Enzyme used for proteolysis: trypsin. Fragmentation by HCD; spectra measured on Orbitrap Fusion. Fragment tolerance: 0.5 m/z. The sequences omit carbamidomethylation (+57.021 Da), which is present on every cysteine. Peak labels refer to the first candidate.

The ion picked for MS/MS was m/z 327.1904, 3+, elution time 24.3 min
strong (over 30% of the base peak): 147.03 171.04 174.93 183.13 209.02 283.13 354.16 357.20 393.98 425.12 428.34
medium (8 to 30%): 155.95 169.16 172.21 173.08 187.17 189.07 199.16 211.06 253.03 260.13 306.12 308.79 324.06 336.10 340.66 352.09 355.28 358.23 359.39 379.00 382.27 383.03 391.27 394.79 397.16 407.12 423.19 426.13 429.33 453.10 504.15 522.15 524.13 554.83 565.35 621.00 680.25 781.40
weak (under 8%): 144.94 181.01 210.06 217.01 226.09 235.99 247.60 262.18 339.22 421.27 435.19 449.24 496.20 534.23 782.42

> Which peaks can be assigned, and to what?
ion	m/z
y(1)	147.03
a(2)	171.04
b(2)-18	181.01
b(2)	199.16
y(2)	260.13
y(5)^2	283.13
y(3)-18	339.22
y(6)^2	340.66
y(3)	357.20
y(3)+i	358.23
y(7)^2	391.27
b(4)-18	397.16
y(4)	428.34
y(4)+i	429.33
b(5)-18	534.23
y(5)	565.35
y(6)	680.25
y(7)	781.40
y(7)+i	782.42

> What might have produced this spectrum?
{"VVTDHAPIK": "firm"}